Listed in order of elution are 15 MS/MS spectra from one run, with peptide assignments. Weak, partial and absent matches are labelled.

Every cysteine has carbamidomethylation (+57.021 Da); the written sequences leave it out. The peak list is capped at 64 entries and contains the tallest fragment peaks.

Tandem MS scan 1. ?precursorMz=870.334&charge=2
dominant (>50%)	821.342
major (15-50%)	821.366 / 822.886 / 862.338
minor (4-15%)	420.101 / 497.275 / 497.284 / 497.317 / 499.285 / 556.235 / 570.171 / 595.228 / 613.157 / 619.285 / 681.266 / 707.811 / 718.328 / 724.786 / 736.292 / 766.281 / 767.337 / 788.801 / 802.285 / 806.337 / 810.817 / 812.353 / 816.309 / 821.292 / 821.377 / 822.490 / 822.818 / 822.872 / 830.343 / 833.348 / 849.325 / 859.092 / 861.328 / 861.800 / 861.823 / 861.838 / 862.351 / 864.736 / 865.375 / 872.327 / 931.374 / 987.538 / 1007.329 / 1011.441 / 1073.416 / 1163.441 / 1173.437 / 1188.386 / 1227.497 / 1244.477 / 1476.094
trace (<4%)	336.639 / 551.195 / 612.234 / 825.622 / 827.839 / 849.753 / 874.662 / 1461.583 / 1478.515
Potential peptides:
1. YEEEEEQSRS[Phospho]MSR | outside chance, 35%
2. YEEEEEQSRSMS[Phospho]R | outside chance, 30%
3. YEEEEEQS[Phospho]RSMSR | outside chance, 25%
These differ only in where the modification sits.
From protein: FACT complex subunit SPT16 (SUPT16H, Q9Y5B9)
Protein's organism: Homo sapiens
Assignments (first sequence): b4 = 551.195 | y9 2+ = 595.228 | y12 2+ = 788.801 | parent-H3PO4 2+ = 821.342 | parent-H2O 2+ = 861.328 | parent-NH3 2+ = 861.823 | y7 = 931.374 | b8-NH3 = 1007.329 | b9-NH3 = 1163.441 | b11 = 1478.515

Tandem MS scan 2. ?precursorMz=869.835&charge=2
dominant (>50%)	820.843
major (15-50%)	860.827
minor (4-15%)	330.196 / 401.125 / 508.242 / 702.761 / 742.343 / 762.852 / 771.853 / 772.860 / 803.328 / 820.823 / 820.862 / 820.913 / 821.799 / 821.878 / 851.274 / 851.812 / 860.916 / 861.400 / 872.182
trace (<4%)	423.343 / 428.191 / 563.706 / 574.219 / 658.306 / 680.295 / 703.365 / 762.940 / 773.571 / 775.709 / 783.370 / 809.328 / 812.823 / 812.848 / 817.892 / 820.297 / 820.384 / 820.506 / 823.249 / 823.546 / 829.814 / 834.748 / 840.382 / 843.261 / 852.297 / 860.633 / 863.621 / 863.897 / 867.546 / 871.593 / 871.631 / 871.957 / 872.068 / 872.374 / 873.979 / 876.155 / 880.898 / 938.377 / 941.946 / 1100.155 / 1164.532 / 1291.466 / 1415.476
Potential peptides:
1. ERAS[Phospho]REES[Phospho]WESGR | uncertain, 45%
2. ERAS[Phospho]REESWES[Phospho]GR | uncertain, 40%
These differ only in where the modification sits.
From protein: Putative RNA-binding protein Luc7-like 1 (LUC7L, Q9NQ29)
Protein's organism: Homo sapiens
Assignments (first sequence): b5 = 680.295 | b6 = 809.328 | parent-H3PO4 2+ = 820.843 | b7-H3PO4 = 840.382 | parent-H2O 2+ = 860.827 | b7 = 938.377 | b9 = 1291.466

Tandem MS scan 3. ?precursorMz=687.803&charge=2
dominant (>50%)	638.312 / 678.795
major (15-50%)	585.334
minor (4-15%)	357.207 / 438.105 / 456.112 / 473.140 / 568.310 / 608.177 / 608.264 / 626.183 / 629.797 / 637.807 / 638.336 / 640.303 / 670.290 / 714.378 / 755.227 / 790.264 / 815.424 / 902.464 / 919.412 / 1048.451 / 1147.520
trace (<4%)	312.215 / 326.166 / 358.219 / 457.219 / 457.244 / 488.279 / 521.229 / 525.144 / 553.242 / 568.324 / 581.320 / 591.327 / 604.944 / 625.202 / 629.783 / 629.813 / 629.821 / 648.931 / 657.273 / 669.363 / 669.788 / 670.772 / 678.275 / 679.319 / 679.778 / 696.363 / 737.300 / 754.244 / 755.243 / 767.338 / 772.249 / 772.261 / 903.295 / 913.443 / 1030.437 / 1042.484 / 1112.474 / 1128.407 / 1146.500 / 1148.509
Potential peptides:
1. QTY[Phospho]STEPNNLK | probable, 95%
2. QT[Phospho]YSTEPNNLK | outside chance, 5%
These differ only in where the modification sits.
Modifications: phosphorylation on Y3
Calculated monoisotopic mass: 1373.5864 Da
From protein: Large ribosomal subunit protein eL28 (RPL28, P46779)
Protein's organism: Homo sapiens
Assignments (first sequence): y3-NH3 = 357.207 | b3-NH3 = 456.112 | b3 = 473.140 | y4 = 488.279 | y5-NH3 = 568.310 | y5 = 585.334 | parent-H2O 2+ = 678.795 | y6-H2O = 696.363 | y6 = 714.378 | b6-H2O = 772.261 | b6 = 790.264 | y7 = 815.424 | y8 = 902.464

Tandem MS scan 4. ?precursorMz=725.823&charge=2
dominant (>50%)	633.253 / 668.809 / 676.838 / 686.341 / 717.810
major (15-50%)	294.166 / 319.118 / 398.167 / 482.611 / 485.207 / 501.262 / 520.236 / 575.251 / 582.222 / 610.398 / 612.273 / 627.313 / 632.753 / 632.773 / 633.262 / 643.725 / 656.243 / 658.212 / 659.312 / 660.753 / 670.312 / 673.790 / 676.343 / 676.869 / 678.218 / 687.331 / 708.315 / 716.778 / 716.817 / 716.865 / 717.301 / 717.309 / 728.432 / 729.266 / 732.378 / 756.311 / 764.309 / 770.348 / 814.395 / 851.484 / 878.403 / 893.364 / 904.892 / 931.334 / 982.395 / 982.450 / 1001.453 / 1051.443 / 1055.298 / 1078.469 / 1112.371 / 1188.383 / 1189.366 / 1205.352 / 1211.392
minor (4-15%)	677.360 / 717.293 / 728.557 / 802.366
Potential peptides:
1. DKFEEDRIY[Phospho]R | probable, 90%
Modifications: phosphorylation on Y9
Calculated monoisotopic mass: 1449.6290 Da
From protein: Acetyl-CoA carboxylase 1 (ACACA, Q13085)
Protein's organism: Homo sapiens
Assignments: b4 = 520.236 | y9-H2O 2+ = 659.312 | y4-NH3 = 670.312 | parent-H3PO4 2+ = 676.838 | y4 = 687.331 | parent-H2O 2+ = 716.817 | parent-NH3 2+ = 717.309 | b6 = 764.309 | y5 = 802.366

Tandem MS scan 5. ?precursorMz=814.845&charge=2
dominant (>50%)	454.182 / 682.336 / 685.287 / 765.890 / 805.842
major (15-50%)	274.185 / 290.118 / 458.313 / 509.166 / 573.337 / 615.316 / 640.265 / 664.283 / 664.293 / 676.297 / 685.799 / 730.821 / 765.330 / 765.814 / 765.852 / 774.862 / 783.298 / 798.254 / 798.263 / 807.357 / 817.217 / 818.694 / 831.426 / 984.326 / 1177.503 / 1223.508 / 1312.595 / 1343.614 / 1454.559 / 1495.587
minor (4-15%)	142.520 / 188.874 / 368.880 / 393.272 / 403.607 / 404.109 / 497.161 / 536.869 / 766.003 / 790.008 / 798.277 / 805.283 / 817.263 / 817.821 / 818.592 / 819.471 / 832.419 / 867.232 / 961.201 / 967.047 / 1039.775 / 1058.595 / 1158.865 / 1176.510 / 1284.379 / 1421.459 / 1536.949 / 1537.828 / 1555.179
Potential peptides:
1. VCGHTY[Phospho]EEDAIVR | probable, 90%
2. VCGHT[Phospho]YEEDAIVR | outside chance, 5%
These differ only in where the modification sits.
Modifications: phosphorylation on Y6
Calculated monoisotopic mass: 1627.6702 Da
From protein: E3 SUMO-protein ligase NSE2 (NSMCE2, Q96MF7)
Protein's organism: Homo sapiens
Assignments (first sequence): y2 = 274.185 | b4 = 454.182 | y4 = 458.313 | y5 = 573.337 | y11-H2O 2+ = 676.297 | y11 2+ = 685.287 | parent-H3PO4 2+ = 765.852 | b6 = 798.263 | parent-H2O 2+ = 805.842 | y7 = 831.426 | b12 = 1454.559

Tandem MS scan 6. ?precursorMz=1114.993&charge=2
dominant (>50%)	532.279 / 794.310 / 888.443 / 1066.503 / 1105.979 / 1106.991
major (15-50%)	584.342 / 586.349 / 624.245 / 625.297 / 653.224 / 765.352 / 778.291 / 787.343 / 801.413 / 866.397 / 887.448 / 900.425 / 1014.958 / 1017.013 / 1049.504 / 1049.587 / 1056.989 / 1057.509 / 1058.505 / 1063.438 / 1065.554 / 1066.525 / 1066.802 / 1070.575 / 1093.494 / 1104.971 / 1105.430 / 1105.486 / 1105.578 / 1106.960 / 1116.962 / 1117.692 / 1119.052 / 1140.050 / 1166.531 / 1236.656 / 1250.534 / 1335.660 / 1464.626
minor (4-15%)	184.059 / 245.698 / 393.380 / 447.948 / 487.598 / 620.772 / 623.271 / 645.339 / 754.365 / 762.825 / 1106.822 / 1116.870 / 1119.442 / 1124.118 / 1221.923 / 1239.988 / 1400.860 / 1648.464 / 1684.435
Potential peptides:
1. NSSS[Phospho]PVAATPASVNTT[Phospho]PDKPK | outside chance, 35%
2. NS[Phospho]SSPVAATPASVNTT[Phospho]PDKPK | outside chance, 25%
3. NSS[Phospho]SPVAATPASVNTT[Phospho]PDKPK | outside chance, 20%
4. another sequence or form | outside chance, 20%
These differ only in where the modification sits.
From protein: Transcription factor HES-1 (HES1, Q14469)
Protein's organism: Homo sapiens
Assignments (first sequence): y5 = 584.342 | b7-H3PO4 = 625.297 | y6 = 765.352 | b8 = 794.310 | y7 = 866.397 | y17 2+ = 887.448 | b11 = 1063.438 | parent-H2O 2+ = 1105.979 | y10 = 1166.531 | y12-H3PO4 = 1236.656 | b15 = 1464.626

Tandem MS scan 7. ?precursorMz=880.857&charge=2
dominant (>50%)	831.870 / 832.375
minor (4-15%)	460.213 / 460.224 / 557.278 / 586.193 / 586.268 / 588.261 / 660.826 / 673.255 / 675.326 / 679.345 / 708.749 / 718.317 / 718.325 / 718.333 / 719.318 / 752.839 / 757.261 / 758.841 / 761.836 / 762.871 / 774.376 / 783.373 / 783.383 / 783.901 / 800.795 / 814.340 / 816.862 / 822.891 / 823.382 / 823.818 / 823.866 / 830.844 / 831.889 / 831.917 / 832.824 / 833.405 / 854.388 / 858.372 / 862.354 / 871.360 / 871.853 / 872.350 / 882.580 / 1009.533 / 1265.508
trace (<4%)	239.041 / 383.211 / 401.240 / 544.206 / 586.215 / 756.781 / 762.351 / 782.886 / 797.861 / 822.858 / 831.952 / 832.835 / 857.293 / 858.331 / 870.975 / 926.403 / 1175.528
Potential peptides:
1. S[Phospho]ASPYPSHSLSS[Phospho]PQR | outside chance, 35%
2. S[Phospho]ASPYPSHS[Phospho]LSSPQR | outside chance, 15%
3. SAS[Phospho]PYPSHSLSS[Phospho]PQR | outside chance, 10%
4. S[Phospho]ASPYPSHSLS[Phospho]SPQR | outside chance, 10%
5. another sequence or form | outside chance, 30%
These differ only in where the modification sits.
Assignments (first sequence): b2 = 239.041 | y3-NH3 = 383.211 | b5 = 586.193 | y10 2+ = 588.261 | y12 2+ = 718.325 | y13-H2O 2+ = 752.839 | y13 2+ = 761.836 | parent-H3PO4 2+ = 831.870 | y7 = 854.388 | parent-H2O 2+ = 871.853 | parent-NH3 2+ = 872.350 | y10 = 1175.528

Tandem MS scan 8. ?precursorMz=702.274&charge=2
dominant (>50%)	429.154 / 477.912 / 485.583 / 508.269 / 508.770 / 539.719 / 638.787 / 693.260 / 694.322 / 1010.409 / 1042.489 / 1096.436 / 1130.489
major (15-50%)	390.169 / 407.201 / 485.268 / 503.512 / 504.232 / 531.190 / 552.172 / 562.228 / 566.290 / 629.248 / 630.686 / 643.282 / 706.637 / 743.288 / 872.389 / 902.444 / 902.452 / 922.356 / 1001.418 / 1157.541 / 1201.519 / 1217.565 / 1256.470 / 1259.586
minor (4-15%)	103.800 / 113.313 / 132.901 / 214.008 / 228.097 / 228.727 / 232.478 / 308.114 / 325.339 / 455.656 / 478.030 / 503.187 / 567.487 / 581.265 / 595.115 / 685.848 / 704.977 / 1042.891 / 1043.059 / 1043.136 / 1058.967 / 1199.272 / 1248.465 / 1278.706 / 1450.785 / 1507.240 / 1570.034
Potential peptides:
1. FCSSSCITAY[Phospho]K | probable, 90%
Modifications: phosphorylation on Y10
Calculated monoisotopic mass: 1402.5298 Da
From protein: Zinc finger MYM-type protein 4 (ZMYM4, Q5VZL5)
Protein's organism: Homo sapiens
Assignments: y9-H2O 2+ = 539.719 | y4 = 562.228 | parent-H2O 2+ = 693.260 | y7 = 922.356 | y9 = 1096.436 | y10 = 1256.470

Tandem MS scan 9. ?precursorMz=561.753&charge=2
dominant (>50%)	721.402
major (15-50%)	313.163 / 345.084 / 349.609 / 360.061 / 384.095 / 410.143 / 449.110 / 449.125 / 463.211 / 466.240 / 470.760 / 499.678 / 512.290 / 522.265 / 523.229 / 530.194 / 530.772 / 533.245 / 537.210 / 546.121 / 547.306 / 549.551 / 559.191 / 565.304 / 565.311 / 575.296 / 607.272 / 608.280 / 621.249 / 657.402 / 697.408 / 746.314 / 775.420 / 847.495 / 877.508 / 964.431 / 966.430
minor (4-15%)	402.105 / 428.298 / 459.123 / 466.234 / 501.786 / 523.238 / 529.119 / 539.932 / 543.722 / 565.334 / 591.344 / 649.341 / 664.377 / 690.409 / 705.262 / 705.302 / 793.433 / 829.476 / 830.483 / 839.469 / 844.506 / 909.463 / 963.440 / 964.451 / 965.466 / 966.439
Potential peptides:
1. GTY[Phospho]GVVYAGR | secure, 99%
Modifications: phosphorylation on Y3
Calculated monoisotopic mass: 1121.4907 Da
From protein: Mitogen-activated protein kinase kinase kinase 6 (MAP3K6, O95382)
Protein's organism: Homo sapiens
Assignments: b3-H2O = 384.095 | b3 = 402.105 | b4 = 459.123 | y4 = 466.240 | y9 2+ = 533.245 | y5 = 565.311 | y6 = 664.377 | y7 = 721.402 | y8 = 964.431

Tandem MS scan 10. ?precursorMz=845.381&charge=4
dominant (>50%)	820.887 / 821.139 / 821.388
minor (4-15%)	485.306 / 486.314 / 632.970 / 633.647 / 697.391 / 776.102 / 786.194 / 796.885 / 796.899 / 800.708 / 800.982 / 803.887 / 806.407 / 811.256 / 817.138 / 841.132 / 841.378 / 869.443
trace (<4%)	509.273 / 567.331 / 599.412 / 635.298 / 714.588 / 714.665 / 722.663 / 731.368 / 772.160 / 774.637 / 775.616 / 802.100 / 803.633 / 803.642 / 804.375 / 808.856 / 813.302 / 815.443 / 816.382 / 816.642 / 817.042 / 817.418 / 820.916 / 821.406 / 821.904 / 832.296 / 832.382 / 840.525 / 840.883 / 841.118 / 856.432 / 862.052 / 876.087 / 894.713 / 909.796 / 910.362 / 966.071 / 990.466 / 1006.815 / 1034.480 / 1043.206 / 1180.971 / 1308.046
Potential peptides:
1. S[Phospho]LENETLNKEEDCHS[Phospho]PTSKPPKPDQPLK | outside chance, 25%
2. S[Phospho]LENETLNKEEDCHSPTS[Phospho]KPPKPDQPLK | outside chance, 15%
3. another sequence or form | uncertain, 60%
These differ only in where the modification sits.
Assignments (first sequence): y4 = 485.306 | y16 3+ = 632.970 | b11-H3PO4 2+ = 635.298 | y6 = 697.391 | y27 4+ = 803.633 | y27 4+ isotope = 803.887 | b13-NH3 2+ = 813.302 | parent-H3PO4 4+ = 820.887 | parent-H3PO4 4+ isotope = 821.139 | parent-H3PO4 4+ 2nd isotope = 821.388 | parent-H2O 4+ = 840.883 | parent-NH3 4+ = 841.118 | parent-H2O 4+ isotope = 841.132 | parent-H2O 4+ 2nd isotope = 841.378 | b22 3+ = 894.713 | y25 3+ = 990.466

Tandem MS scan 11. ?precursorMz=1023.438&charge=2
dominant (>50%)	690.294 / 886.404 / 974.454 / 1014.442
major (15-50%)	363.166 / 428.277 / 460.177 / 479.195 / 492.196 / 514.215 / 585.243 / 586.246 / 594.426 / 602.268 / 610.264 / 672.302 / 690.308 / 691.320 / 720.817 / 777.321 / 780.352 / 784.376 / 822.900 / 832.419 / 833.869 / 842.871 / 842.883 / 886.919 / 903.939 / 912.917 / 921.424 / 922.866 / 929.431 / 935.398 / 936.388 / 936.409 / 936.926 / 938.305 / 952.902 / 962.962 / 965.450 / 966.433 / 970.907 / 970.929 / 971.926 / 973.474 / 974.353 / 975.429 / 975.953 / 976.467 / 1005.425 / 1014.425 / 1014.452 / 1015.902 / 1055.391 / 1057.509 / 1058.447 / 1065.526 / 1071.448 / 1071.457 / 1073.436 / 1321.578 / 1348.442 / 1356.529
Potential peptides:
1. KPVTVS[Phospho]PTT[Phospho]PTSPTEGEAS | uncertain, 45%
2. KPVTVS[Phospho]PT[Phospho]TPTSPTEGEAS | outside chance, 20%
3. KPVT[Phospho]VS[Phospho]PTTPTSPTEGEAS | outside chance, 10%
4. KPVT[Phospho]VSPTT[Phospho]PTSPTEGEAS | outside chance, 5%
5. another sequence or form | outside chance, 20%
These differ only in where the modification sits.
From protein: Cytoplasmic dynein 1 light intermediate chain 1 (DYNC1LI1, Q9Y6G9)
Protein's organism: Homo sapiens
Assignments (first sequence): y5 = 492.196 | internal-PTEGE = 514.215 | y7 = 690.294 | y8 = 777.321 | b15-NH3 2+ = 833.869 | b17-H3PO4 2+ = 886.404 | b17 2+ = 935.398 | b18 2+ = 970.929 | b9-H3PO4 = 973.474 | parent-H3PO4 2+ = 974.454 | y10 = 975.429 | parent-H2O 2+ = 1014.442 | y11-H3PO4 = 1058.447 | b9 = 1071.448

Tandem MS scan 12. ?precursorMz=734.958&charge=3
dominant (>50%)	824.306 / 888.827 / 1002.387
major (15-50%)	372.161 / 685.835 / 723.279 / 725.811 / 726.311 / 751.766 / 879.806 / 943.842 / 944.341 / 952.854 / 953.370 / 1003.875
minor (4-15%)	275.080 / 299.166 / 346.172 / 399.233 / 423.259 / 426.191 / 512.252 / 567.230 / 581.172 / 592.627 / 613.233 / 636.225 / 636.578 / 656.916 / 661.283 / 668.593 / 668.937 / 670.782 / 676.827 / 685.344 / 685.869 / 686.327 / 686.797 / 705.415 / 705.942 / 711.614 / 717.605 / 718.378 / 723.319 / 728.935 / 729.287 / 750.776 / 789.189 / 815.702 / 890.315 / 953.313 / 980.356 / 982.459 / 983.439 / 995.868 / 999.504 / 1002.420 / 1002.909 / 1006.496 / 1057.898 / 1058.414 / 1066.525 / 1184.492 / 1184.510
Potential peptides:
1. AQVQEFCDY[Phospho]GTKEECMK | probable, 90%
Modifications: phosphorylation on Y9
Calculated monoisotopic mass: 2201.8469 Da
From protein: N(6)-adenosine-methyltransferase catalytic subunit METTL3 (METTL3, Q86U44)
Protein's organism: Homo sapiens
Assignments: y4 = 567.230 | y9 2+ = 613.233 | y15 3+ = 668.593 | b6-H2O = 685.344 | b6-NH3 = 686.327 | parent-NH3 3+ = 729.287 | y11 2+ = 750.776 | y12 2+ = 824.306 | y13-H2O 2+ = 879.806 | y13 2+ = 888.827 | y14-H2O 2+ = 943.842 | y14-NH3 2+ = 944.341 | y14 2+ = 952.854 | y15 2+ = 1002.387 | y16-NH3 2+ = 1057.898

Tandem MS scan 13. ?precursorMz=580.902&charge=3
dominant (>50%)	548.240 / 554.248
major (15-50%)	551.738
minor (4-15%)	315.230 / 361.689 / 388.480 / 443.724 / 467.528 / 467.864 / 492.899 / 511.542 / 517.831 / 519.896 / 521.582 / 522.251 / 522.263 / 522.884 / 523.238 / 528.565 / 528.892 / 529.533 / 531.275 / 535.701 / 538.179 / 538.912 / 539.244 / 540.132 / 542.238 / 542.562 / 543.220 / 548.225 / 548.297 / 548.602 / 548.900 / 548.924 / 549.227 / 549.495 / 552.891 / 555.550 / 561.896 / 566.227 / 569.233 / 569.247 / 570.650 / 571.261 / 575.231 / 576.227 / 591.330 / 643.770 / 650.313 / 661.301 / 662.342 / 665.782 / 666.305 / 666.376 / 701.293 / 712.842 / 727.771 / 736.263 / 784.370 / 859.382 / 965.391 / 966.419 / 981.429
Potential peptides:
1. SRS[Phospho]PMHY[Phospho]MYRPR | uncertain, 50%
2. S[Phospho]RSPMHY[Phospho]MYRPR | outside chance, 30%
3. SRS[Phospho]PMHYMY[Phospho]RPR | outside chance, 5%
4. another sequence or form | outside chance, 15%
These differ only in where the modification sits.
From protein: Zinc finger protein 638 (ZNF638, Q14966)
Protein's organism: Homo sapiens
Assignments (first sequence): y5 2+ = 361.689 | y7-NH3 2+ = 543.220 | parent-H3PO4 3+ = 548.240 | y7 2+ = 551.738 | parent-NH3 3+ = 575.231 | y4 = 591.330 | y9 2+ = 665.782 | y6 = 965.391

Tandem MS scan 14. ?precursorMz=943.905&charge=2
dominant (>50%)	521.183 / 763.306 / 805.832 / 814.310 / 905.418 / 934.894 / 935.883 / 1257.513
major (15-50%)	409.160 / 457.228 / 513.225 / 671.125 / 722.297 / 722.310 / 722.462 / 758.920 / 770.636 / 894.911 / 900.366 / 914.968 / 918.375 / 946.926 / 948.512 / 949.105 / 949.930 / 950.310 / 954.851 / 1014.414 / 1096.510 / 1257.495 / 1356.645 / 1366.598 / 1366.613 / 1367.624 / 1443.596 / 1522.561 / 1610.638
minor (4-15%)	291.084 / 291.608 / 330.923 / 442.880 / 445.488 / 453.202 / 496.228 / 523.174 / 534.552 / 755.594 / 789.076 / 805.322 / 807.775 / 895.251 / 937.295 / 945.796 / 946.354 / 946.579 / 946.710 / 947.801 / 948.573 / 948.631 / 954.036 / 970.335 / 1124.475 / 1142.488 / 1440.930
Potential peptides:
1. SLDGASVNENHEIY[Phospho]MK | probable, 90%
Modifications: phosphorylation on Y14
Calculated monoisotopic mass: 1885.7917 Da
Assignments: b6-H2O = 513.225 | y3 = 521.183 | y11 2+ = 722.297 | y5 = 763.306 | b14 2+ = 805.322 | parent-H3PO4 2+ = 894.911 | y6 = 900.366 | parent-H2O 2+ = 934.894 | y7 = 1014.414 | b11 = 1124.475 | y9 = 1257.495 | b13 = 1366.613 | b13 isotope = 1367.624 | y11 = 1443.596

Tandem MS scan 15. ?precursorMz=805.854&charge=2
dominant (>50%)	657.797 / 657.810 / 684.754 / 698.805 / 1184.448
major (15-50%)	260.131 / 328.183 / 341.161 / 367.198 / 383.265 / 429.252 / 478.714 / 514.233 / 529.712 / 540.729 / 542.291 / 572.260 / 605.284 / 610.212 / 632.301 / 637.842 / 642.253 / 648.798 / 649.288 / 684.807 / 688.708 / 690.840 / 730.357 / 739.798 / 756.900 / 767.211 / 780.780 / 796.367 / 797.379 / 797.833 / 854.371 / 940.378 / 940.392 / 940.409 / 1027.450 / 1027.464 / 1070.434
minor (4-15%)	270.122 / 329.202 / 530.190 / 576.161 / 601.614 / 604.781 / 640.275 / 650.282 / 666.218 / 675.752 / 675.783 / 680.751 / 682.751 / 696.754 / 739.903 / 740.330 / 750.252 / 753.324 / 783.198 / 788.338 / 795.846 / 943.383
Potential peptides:
1. VDLVDESGY[Phospho]VSGYK | uncertain, 55%
2. VDLVDES[Phospho]GYVSGYK | outside chance, 15%
3. VDLVDESGYVS[Phospho]GYK | outside chance, 10%
4. VDLVDESGYVSGY[Phospho]K | outside chance, 5%
These differ only in where the modification sits.
From protein: Tubulin polymerization-promoting protein (TPPP, O94811)
Protein's organism: Homo sapiens
Assignments (first sequence): b3 = 328.183 | y3 = 367.198 | b5 = 542.291 | y11 2+ = 642.253 | y12 2+ = 698.805 | b8-H2O = 797.379 | y8 = 940.378 | y10 = 1184.448

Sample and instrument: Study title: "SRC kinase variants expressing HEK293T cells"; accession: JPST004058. Organism of origin: Homo sapiens. Sample conditions: strain: HEK293T; material: cell lysate; extract: TiO2 phosphopeptide enrichment. The proteins were cleaved with trypsin.